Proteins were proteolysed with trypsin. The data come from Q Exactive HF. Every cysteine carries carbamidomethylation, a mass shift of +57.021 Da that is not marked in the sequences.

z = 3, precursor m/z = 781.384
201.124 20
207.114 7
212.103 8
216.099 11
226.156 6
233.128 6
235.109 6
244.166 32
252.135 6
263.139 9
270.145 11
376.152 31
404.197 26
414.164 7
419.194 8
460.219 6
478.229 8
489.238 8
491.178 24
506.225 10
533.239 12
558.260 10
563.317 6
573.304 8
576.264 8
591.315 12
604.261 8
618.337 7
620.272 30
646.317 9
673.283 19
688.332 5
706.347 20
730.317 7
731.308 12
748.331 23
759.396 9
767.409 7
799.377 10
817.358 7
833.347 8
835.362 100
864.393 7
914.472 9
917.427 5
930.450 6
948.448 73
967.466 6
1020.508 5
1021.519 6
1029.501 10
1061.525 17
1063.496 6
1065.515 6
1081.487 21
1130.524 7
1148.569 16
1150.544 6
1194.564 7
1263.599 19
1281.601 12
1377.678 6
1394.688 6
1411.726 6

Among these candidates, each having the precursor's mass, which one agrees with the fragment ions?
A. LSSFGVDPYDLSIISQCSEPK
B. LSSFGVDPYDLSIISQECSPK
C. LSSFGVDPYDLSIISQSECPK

LSSFGVDPYDLSIISQSECPK, option C. b and y ion matches: 14 for A, 14 for B and 16 for C.

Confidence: secure, 99%
Interpreted peaks: b2 201.124; SF-CO internal 207.114; SQ internal 216.099; y2-H2O 226.156; SF internal 235.109; y2 244.166; b3-H2O 270.145; DPY internal 376.152; y3 404.197; FGVD internal 419.194; PYDL internal 489.238; DPYD internal 491.178; y4 533.239; a6 563.317; b6-H2O 573.304; PYDLS internal 576.264; b6 591.315; y5 620.272; b7-H2O 688.332; b7 706.347; y6-H2O 730.317; y6-NH3 731.308; y6 748.331; y7-H2O 817.358; y7 835.362; y16-NH3++ 917.427; y8 948.448; y9 1061.525; b10 1081.487; y10 1148.569; b11 1194.564; b12-H2O 1263.599; b12 1281.601; b13 1394.688